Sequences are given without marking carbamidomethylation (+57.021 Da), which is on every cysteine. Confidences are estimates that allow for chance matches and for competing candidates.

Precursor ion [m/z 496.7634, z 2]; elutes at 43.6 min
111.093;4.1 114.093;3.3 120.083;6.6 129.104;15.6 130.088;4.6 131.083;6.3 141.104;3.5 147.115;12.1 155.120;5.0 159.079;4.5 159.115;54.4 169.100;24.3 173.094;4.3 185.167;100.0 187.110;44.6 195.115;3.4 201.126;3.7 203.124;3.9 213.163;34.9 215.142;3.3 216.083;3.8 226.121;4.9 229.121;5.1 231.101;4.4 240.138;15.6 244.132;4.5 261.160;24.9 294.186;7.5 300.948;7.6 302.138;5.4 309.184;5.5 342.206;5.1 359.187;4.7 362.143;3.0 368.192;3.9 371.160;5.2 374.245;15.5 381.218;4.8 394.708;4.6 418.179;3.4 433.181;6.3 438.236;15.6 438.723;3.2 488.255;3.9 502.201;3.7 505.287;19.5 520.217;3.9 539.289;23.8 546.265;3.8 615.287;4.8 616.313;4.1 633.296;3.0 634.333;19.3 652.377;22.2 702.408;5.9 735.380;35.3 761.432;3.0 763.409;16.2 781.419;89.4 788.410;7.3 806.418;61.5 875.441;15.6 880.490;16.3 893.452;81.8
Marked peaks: 129.104 y1-H2O+ | 130.088 y1-NH3+ | 131.083 int(SA-CO) | 147.115 y1+ | 159.079 int(SA) | 159.115 a2+ | 169.100 b2-H2O+ | 173.094 int(AT) | 187.110 b2+ | 231.101 int(TE) | 240.138 b3-H2O+ | 244.132 y2-NH3+ | 261.160 y2+ | 302.138 int(ATE) | 359.187 y6-H2O++ | 362.143 int(TEM) | 368.192 y6++ | 374.245 y3+ | 394.708 y7-H2O++ | 433.181 int(ATEM) | 488.255 prec-NH3++ | 505.287 y4+ | 634.333 y5+ | 735.380 y6+ | 788.410 y7-H2O+ | 806.418 y7+ | 875.441 y8-H2O+ | 893.452 y8+
Best hit: VSATEMLNK
Confidence: 0.99
PTMs: none
Elemental formula: C41H73N11O15S
Matched intensity: 53%
Cleavages seen: 8 of 8
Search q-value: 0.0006
Protein match: Fructose-1,6-bisphosphate aldolase, class II (fba, A0A2R7ZQQ4)
Residues: 4-12
Taxon: Carnobacterium divergens
Measured neutral mass: 991.512 Da
Specificity: one end was not made by the enzyme

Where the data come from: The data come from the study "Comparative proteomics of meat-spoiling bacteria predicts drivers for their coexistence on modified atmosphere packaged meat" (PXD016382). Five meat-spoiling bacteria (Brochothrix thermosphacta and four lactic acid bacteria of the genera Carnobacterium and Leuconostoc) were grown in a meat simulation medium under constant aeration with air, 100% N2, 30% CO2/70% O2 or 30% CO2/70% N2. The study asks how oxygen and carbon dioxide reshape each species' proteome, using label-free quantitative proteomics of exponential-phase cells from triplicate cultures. Peptides were generated by digestion with trypsin. Instrument: Q Exactive HF-X (fragmentation by HCD).